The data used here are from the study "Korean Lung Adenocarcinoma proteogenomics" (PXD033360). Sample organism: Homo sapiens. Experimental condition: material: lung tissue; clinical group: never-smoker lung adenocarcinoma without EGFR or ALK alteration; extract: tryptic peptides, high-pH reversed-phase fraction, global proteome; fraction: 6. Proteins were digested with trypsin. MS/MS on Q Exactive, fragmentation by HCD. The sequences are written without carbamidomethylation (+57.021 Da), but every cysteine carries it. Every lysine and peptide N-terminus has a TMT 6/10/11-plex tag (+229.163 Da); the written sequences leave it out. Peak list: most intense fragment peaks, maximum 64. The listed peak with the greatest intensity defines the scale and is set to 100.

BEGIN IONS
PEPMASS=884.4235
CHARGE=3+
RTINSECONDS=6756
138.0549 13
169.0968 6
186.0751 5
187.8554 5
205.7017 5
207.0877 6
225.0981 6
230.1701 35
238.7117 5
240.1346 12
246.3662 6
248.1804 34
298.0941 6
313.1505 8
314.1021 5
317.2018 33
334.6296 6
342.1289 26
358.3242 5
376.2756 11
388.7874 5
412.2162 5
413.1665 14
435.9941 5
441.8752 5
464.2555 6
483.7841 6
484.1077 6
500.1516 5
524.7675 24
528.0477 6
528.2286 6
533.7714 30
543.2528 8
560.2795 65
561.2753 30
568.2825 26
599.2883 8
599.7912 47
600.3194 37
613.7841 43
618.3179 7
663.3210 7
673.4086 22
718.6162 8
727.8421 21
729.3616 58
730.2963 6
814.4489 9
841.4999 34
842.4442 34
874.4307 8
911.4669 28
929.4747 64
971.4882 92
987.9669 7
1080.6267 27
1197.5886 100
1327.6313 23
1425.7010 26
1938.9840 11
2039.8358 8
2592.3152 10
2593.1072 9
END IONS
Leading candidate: SPADELSHCVEPEPSQVPGGSSR - 99%
Modifications: only the fixed ones
Elemental formula: C107[13C]4H176N31[15N]O41S
Monoisotopic mass: 2650.2496 Da
Mass error: -0.3 ppm
Backbone bonds with an ion: 12 of 22
Protein: Synaptotagmin-like protein 2 (SYTL2, Q9HCH5)
Residues: 460-482
Organism: Homo sapiens
Order not fixed by the main ion series: P2-D4, P12-E13, S15-V17, P18-R23
Explained peaks: y6 = 560.2795, y9 = 874.4307, y10 = 971.4882, y12 = 1197.5886, y14 = 1425.7010, b1 = 317.2018, b4 = 600.3194, b5 = 729.3616, b6 = 842.4442, b7 = 929.4747, b8++ = 533.7714, b9++ = 613.7841, b10++ = 663.3210, b11++ = 727.8421, y6-NH3 = 543.2528, b7-H2O = 911.4669, b8-H2O++ = 524.7675, a6 = 814.4489, PA internal = 169.0968, SH-H2O internal = 207.0877, SH internal = 225.0981, HC internal = 298.0941, PSQ internal = 313.1505, PSQV internal = 412.2162, PADE internal = 413.1665, cleaved tag = 230.1701